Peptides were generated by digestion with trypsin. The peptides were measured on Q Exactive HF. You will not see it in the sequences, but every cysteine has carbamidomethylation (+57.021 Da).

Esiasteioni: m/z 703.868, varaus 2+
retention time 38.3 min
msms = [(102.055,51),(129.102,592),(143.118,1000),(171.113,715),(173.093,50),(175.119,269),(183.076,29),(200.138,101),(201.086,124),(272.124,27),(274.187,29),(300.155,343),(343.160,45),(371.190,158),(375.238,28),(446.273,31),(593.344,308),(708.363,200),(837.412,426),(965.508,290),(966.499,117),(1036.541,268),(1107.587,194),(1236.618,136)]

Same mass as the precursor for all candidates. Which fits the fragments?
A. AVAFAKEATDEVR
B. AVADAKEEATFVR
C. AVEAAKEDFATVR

Option C. The b and y ions that match come to 4 for A, 5 for B and 14 for C.

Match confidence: very strong, 99%
Annotation: 143.118: a2, 171.113: b2, 837.412: y7, 300.155: b3, 593.344: y5, 965.508: y8, 175.119: y1, 1036.541: y9, 708.363: y6, 1107.587: y10, 371.190: b4, 1236.618: y11, 201.086: EA internal, 200.138: AK internal, 102.055: imm. E, 173.093: AT internal, 446.273: y4, 183.076: EA-H2O internal, 274.187: y2, 375.238: y3, 272.124: EAA internal